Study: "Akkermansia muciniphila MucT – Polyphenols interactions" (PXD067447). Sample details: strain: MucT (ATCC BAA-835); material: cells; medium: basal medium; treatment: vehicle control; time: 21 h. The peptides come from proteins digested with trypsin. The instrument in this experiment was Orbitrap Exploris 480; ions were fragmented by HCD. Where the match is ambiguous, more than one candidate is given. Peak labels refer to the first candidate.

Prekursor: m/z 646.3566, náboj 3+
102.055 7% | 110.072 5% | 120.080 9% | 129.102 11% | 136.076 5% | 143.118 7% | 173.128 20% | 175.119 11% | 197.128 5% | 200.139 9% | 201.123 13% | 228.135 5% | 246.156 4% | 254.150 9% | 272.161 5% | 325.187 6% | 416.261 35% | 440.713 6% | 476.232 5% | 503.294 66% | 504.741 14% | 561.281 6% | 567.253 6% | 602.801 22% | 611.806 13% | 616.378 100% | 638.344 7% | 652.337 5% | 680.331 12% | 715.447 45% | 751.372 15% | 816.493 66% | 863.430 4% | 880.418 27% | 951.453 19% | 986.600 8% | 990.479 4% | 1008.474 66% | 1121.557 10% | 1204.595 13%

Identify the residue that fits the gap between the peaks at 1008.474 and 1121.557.
Observed difference: 113.083. Matching residue: leucine or isoleucine (L/I). Residue mass: 113.084.

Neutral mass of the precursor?
Take the m/z, subtract 1.00728, multiply what remains by 3, and you get 1936.048 Da.

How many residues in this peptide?
A total of 19 residues.

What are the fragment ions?
m/z 175.119: y1 +R
m/z 246.156: y2 +A
m/z 416.261: y4 +GL
m/z 503.294: y5 +S
m/z 616.378: y6 +I
m/z 715.447: y7 +V
m/z 816.493: y8 +T
m/z 986.600: y10 +GI
m/z 228.135: b2 +NI
m/z 567.253: b5 +SHD
m/z 680.331: b6 +L
m/z 751.372: b7 +A
m/z 880.418: b8 +E
m/z 440.713: b8^2
m/z 951.453: b9 +A
m/z 476.232: b9^2
m/z 1008.474: b10 +G
m/z 504.741: b10^2
m/z 1121.557: b11 +I
m/z 561.281: b11^2
m/z 611.806: b12^2 +T
m/z 1204.595: b12-18
m/z 602.801: b12-18^2
m/z 652.337: b13-18^2
m/z 200.139: a2
m/z 173.128: int IS-28
m/z 201.123: int IS
m/z 254.150: int GIT-18
m/z 272.161: int GIT
m/z 102.055: imm. E
m/z 110.072: imm. H

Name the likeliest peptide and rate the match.
1. NISHDLAEAGITVISGLAR | firm

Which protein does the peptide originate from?
DNA protecting protein DprA (Amuc_0443, B2UNG9), residues 134 to 152.

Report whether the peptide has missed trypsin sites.
Zero.

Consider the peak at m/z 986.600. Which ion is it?
m/z: 986.600 | Ion: y10 | Description: the last 10 residues (GITVISGLAR), charge 1+